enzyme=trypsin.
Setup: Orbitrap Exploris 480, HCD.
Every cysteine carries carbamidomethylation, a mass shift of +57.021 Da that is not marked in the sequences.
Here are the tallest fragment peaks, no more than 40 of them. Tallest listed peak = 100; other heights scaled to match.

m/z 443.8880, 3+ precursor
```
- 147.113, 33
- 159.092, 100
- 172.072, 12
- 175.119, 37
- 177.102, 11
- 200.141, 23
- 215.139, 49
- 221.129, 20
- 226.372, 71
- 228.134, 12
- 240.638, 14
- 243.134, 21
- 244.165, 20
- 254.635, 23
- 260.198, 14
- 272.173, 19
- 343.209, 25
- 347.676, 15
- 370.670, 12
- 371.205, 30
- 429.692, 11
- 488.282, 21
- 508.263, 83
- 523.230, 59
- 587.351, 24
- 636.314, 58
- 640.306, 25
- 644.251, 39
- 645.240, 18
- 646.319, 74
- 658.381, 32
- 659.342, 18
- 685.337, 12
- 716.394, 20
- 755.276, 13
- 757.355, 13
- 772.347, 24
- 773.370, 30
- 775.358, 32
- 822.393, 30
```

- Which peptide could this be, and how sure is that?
  RVN(deam)HWLTCSR
Conf.: 95%

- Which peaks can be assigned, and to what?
  * 159.092 = imm(W)
* 175.119 = y1+
* 177.102 = b3-H2O++
* 254.635 = b4++
* 343.209 = a3+
* 347.676 = b5++
* 371.205 = b3+
* 508.263 = b4+
* 523.230 = y4+
* 636.314 = y5+
* 822.393 = y6+